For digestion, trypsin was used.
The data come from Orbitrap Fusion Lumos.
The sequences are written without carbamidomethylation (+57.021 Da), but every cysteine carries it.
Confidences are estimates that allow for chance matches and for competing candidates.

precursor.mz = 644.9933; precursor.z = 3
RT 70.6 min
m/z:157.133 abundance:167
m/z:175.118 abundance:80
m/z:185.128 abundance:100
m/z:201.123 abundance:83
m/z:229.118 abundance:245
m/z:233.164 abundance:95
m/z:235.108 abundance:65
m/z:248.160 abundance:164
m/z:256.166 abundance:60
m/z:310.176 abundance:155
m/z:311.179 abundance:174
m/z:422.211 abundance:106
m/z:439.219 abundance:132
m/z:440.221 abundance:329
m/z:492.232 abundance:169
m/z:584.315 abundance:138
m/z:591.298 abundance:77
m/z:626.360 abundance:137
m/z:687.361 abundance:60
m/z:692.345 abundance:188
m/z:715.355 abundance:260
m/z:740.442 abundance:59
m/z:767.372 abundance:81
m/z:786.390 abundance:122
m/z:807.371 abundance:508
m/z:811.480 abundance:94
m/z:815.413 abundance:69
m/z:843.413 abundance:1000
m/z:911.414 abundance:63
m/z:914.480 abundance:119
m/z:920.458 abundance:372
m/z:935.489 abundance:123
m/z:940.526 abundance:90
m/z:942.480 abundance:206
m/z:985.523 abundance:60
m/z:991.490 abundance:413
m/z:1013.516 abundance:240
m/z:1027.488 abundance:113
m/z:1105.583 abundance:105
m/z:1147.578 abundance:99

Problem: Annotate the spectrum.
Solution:
m/z 248.160: y2+
m/z 492.232: y4+
m/z 591.298: y5+
m/z 692.345: y6+
m/z 807.371: y7+
m/z 920.458: y8+
m/z 991.490: y9+
m/z 1147.578: y11+
m/z 584.315: b6+
m/z 715.355: b7+
m/z 786.390: b8+
m/z 843.413: b9+
m/z 422.211: b9++
m/z 942.480: b10+
m/z 1013.516: b11+
m/z 687.361: a7+
m/z 815.413: a9+
m/z 985.523: a11+
m/z 157.133: int(AI-CO)
m/z 185.128: int(AI)
m/z 201.123: int(TV)
m/z 229.118: int(ID)

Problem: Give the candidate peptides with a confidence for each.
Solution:
#1 VRGDVGMAGVAIDTVEDTK - confident, 99%

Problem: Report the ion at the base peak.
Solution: mz=843.413; ion=b9+; description=the first 9 residues (VRGDVGMAG), charge 1+

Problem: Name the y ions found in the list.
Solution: y2, y4, y5, y6, y7, y8, y9 and y11.

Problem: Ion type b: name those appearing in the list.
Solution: b6, b7, b8, b9, b10 and b11.